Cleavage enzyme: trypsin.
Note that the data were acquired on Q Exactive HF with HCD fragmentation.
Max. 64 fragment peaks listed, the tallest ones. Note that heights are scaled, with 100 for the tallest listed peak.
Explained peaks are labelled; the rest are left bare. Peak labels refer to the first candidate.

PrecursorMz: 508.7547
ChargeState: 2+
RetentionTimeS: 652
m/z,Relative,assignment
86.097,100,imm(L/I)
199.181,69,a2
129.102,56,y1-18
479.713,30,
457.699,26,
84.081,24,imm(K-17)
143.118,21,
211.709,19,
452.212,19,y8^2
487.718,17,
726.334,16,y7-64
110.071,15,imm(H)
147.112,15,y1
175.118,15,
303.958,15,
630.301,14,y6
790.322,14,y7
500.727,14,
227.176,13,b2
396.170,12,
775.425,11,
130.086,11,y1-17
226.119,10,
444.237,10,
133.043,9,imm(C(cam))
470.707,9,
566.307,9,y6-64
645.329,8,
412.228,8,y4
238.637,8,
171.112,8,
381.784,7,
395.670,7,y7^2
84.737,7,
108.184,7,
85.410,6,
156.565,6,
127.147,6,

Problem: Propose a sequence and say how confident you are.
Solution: ILC[+57.0215]AM[+15.9949]HAGK - near certain

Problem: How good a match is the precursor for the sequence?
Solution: Theory gives m/z 508.7544; the error is then +0.5 ppm.

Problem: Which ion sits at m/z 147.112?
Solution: Assignment for m/z 147.112: y1, i.e. the last residue (K), charge 1+.

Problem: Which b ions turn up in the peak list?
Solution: b2.